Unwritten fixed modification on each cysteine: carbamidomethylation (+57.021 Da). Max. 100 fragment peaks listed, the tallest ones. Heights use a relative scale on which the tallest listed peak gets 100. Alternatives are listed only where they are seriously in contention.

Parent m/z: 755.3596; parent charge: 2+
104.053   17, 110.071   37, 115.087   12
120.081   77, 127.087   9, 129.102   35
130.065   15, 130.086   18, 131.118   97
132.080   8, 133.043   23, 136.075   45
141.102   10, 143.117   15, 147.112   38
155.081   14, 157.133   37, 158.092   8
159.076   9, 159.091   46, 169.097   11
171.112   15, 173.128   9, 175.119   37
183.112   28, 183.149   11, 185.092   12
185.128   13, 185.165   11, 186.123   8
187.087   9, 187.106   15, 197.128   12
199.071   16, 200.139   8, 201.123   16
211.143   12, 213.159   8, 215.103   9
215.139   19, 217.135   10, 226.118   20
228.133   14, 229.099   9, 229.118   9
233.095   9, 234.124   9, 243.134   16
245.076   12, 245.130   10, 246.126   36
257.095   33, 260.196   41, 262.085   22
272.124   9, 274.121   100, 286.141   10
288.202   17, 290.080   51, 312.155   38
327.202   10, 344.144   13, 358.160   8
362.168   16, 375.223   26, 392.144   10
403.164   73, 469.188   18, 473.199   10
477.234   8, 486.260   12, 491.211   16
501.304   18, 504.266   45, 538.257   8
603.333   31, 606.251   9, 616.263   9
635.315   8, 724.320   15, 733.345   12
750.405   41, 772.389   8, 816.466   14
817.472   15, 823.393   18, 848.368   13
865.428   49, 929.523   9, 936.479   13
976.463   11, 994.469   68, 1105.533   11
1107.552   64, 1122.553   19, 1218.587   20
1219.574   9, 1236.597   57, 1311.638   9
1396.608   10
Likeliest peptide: LCELEDFVEDLK
Posterior probability: 99%
Other possibilities: none
Theoretical neutral mass: 1508.7069 Da
Error: -1.5 ppm
Backbone bonds with an ion: 10 of 11
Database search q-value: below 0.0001
Measured neutral mass: 1508.705 Da
Stretches of unproven order: L1-C2
Ions assigned: 147.112 y1 +K; 260.196 y2 +L; 375.223 y3 +D; 504.266 y4 +E; 603.333 y5 +V; 750.405 y6 +F; 865.428 y7 +D; 994.469 y8 +E; 1107.552 y9 +L; 1236.597 y10 +E; 274.121 b2 +LC; 403.164 b3 +E; 129.102 y1-H2O; 130.086 y1-NH3; 976.463 y8-H2O; 1218.587 y10-H2O; 1219.574 y10-NH3; 246.126 a2; 344.144 int. VED; 358.160 int. LED; 362.168 int. DFV; 392.144 int. EDF; 491.211 int. EDFV; 120.081 immonium F; 133.043 immonium C(cam)

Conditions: The sample was prepared from Mus musculus. Conditions of this sample: genotype: wild type. Digestion enzyme: trypsin. Recorded with HCD fragmentation (instrument: Q Exactive Plus).